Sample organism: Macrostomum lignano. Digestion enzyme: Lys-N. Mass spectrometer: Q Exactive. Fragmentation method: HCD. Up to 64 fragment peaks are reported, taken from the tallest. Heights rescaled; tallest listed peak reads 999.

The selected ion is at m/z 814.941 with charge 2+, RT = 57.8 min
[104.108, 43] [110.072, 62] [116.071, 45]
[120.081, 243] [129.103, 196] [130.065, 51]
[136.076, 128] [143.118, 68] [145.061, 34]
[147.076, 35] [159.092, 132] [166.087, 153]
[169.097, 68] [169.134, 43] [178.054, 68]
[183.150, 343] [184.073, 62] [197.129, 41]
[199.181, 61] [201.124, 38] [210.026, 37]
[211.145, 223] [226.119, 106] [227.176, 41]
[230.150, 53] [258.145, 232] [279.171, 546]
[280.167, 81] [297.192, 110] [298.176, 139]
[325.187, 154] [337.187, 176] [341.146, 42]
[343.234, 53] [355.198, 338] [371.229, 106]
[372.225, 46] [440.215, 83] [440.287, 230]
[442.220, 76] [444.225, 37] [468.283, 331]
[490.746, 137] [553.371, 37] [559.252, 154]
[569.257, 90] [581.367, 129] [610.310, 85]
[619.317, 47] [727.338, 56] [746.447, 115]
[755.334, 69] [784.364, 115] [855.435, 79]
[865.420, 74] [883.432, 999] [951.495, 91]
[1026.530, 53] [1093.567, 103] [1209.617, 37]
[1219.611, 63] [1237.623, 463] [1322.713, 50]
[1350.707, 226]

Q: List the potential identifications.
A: KWEDPAGVPISGIIF
Confidence in the match: 99%

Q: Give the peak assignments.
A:
120.081  immonium F
145.061  SG internal
159.092  immonium W
166.087  y1
169.097  PA internal
169.134  VP-CO internal
183.150  PI-CO internal
197.129  VP internal
199.181  II-CO internal
201.124  IS internal
211.145  PI internal
226.119  PAG internal
227.176  II internal
258.145  ISG internal
279.171  y2
280.167  PIS-H2O internal
298.176  PIS internal
325.187  PAGV internal
341.146  DPAG internal
355.198  PISG internal
371.229  ISGI internal
442.220  b8 2+
444.225  b3
468.283  PISGI internal
490.746  b9 2+
559.252  b4
581.367  PISGII internal
610.310  b12-H2O 2+
619.317  b12 2+
727.338  b6
746.447  y7
784.364  b7
855.435  a8
865.420  b8-H2O
883.432  b8
1093.567  b10
1219.611  b12-H2O
1237.623  b12
1322.713  a13
1350.707  b13

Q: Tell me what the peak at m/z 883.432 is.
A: Peak at m/z 883.432, assigned b8: the first 8 residues (KWEDPAGV), charge 1+.

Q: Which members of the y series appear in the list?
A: y1, y2 and y7.